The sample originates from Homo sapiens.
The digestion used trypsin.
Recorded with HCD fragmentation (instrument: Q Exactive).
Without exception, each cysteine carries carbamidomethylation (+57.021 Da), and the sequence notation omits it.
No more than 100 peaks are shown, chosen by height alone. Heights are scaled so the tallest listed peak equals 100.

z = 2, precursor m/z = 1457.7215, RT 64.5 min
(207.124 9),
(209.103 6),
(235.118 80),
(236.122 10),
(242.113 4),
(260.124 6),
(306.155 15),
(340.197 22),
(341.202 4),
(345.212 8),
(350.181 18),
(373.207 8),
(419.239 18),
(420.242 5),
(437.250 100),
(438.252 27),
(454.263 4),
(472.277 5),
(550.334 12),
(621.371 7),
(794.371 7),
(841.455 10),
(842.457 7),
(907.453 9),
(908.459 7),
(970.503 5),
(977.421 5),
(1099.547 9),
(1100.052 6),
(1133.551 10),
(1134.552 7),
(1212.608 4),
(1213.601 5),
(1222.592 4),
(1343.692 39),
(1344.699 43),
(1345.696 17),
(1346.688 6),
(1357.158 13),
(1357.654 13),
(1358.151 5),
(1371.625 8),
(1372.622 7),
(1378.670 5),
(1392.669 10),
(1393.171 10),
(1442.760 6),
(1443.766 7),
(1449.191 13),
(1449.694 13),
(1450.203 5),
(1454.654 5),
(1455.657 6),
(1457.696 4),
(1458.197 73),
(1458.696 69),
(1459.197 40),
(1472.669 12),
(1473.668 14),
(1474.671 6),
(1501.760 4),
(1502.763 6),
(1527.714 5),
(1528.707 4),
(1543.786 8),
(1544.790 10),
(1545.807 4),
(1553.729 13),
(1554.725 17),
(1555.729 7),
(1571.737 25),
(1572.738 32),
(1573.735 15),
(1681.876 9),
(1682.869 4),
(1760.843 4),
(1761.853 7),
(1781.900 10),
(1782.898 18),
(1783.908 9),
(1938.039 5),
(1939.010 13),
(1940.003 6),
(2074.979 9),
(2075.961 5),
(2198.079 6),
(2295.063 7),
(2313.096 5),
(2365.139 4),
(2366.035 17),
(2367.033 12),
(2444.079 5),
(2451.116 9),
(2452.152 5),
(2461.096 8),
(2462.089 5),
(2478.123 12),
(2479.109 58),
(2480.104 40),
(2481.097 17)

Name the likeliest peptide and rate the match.
  TTGIVMDSGDGVTHTVPIYEGYALPHAI - 99%

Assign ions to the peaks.
- y4+, 437.250
- y12+ isotope, 1344.699
- y12+, 1343.692
- b16+ isotope, 1572.738
- y4+ isotope, 438.252
- b16+, 1571.737
- y3+, 340.197
- y4-H2O+, 419.239
- b16-H2O+ isotope, 1554.725
- y12+ 2nd isotope, 1345.696
- internal-PHA, 306.155
- b16+ 2nd isotope, 1573.735
- b15+ isotope, 1473.668
- parent-NH3++, 1449.191
- parent-NH3++ isotope, 1449.694
- b16-H2O+, 1553.729
- b15+, 1472.669
- y5+, 550.334
- y8+, 841.455
- y10+, 1133.551
- a4+, 345.212
- b14+, 1371.625
- b4+, 373.207
- b14+ isotope, 1372.622
- y10+ isotope, 1134.552
- y13+ isotope, 1443.766
- b16-H2O+ 2nd isotope, 1555.729
- y6+, 621.371
- y8+ isotope, 842.457
- b15+ 2nd isotope, 1474.671
- b15-H2O+ isotope, 1455.657
- y13+, 1442.760
- y12+ 3rd isotope, 1346.688
- b3+, 260.124
- b15-H2O+, 1454.654
- y18+, 1938.039
- parent-NH3++ 2nd isotope, 1450.203
- b5+, 472.277
- y9+, 970.503
- y4-H2O+ isotope, 420.242
- b10+, 977.421
- b5-H2O+, 454.263
- y3+ isotope, 341.202
- b3-H2O+, 242.113

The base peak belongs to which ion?
The peak at m/z 437.250 is the ion y4+, which here means the last 4 residues (PHAI), charge 1+.